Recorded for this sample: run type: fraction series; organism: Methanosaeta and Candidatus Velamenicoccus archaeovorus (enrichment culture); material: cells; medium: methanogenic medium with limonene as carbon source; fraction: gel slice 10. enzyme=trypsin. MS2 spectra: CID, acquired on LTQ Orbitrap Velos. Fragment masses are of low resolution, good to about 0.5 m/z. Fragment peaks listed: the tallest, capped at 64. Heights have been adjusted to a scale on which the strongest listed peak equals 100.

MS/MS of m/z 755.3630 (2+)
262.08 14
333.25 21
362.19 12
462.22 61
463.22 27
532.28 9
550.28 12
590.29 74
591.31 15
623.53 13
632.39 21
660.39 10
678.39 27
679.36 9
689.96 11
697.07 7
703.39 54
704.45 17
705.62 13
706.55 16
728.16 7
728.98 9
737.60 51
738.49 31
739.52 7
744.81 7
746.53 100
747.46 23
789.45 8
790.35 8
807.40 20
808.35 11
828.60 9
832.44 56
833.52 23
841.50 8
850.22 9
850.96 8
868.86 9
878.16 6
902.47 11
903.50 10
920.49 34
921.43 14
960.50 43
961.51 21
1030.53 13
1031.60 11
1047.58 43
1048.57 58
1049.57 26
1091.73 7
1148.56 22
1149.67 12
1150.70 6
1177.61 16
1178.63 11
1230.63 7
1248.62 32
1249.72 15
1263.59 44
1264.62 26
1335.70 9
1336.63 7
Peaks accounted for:
| m/z | ion |
|---|---|
| 262.08 | y2 |
| 333.25 | y3 |
| 362.19 | b3 |
| 462.22 | y4 |
| 463.22 | b4 |
| 532.28 | b5-H2O |
| 550.28 | b5 |
| 590.29 | y5 |
| 591.31 | y5 M+1 |
| 632.39 | y11^2 |
| 660.39 | b6-H2O |
| 678.39 | b6 |
| 679.36 | b6 M+1 |
| 697.07 | y12-H2O^2 |
| 703.39 | y6 |
| 704.45 | y6 M+1 |
| 746.53 | precursor-H2O^2 |
| 789.45 | b7-H2O |
| 807.40 | b7 |
| 808.35 | b7 M+1 |
| 832.44 | y7 |
| 833.52 | y7 M+1 |
| 902.47 | b8-H2O |
| 920.49 | b8 |
| 921.43 | b8 M+1 |
| 960.50 | y8 |
| 961.51 | y8 M+1 |
| 1030.53 | b9-H2O or y9-NH3 |
| 1047.58 | y9 |
| 1048.57 | b9 |
| 1049.57 | b9 M+1 |
| 1148.56 | y10 |
| 1149.67 | y10 M+1 |
| 1177.61 | b10 |
| 1178.63 | b10 M+1 |
| 1230.63 | b11-H2O |
| 1248.62 | b11 |
| 1249.72 | b11 M+1 |
| 1263.59 | y11 |
| 1264.62 | y11 M+1 |
| 1335.70 | b12 |
| 1336.63 | b12 M+1 |
Leading candidate: VFDTSQELQEASR
Probability correct: 0.99
Mods: none
Chemical formula: C63H100N18O25
Calculated mass: 1508.7107 Da
Mass error: +0.5 ppm
Explained intensity: 79%
Bond coverage: 11 of 12
Neutral mass: 1508.711 Da